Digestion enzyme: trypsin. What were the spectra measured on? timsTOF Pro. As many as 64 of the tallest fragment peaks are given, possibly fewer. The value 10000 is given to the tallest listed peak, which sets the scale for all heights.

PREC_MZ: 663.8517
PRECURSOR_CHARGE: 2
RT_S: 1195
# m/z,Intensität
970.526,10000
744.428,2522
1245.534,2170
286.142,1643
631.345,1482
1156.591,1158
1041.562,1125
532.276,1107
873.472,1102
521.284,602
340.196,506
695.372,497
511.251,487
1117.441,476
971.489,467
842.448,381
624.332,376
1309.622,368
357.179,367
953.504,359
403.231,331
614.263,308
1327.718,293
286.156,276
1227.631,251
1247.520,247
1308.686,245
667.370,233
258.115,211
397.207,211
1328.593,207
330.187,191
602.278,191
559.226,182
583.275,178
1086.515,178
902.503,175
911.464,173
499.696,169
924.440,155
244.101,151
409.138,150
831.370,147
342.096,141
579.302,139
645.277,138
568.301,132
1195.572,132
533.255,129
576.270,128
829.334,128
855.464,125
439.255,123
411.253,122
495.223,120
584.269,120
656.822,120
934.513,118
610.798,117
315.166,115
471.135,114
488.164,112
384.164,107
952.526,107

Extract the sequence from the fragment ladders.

A precursor at m/z 663.8517 with charge 2+ means a neutral mass of 1325.689 Da.

y series read C-terminus first; origin at water plus a proton (19.018):
y? 403.231: +384.213 = a gap, not read here
y? 532.276: +129.045 = E
y? 631.345: +99.069 = V
y? 744.428: +113.083 = L/I
y? 873.472: +129.044 = E
y? 970.526: +97.054 = P
y? 1041.562: +71.036 = A
y? 1156.591: +115.029 = D
y? 1227.631: +71.040 = A
From the last y ion to the intact peptide (MH+): 99.07 = V

b series (read from the N-terminus; start 1.007, a proton):
b? 286.142: +285.135 = tentatively E + R, or V + W, order unknown
b? 357.179: +71.037 = A
b? 583.275: +226.096 = tentatively E + P, order unknown

These singly charged ions give only part of the sequence: VADAPELVE<gap 384.213>. L stands for leucine or isoleucine, which have the same mass.

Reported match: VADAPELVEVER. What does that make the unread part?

Gap 384.213 -> VER (384.212)
Its calculated mass is 1325.683 Da, and the precursor gives 1325.689.

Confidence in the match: 0.99
Fragment annotation:
286.142 b(3)
286.156 y(2)-H2O
357.179 b(4)
403.231 y(3)
439.255 int(PELV)
521.284 y(9)²⁺
532.276 y(4)
568.301 int(PELVE)
583.275 b(6)
631.345 y(5)
667.370 int(PELVEV)
744.428 y(6)
855.464 y(7)-H2O
873.472 y(7)
953.504 y(8)-NH3
970.526 y(8)
1041.562 y(9)
1156.591 y(10)
1227.631 y(11)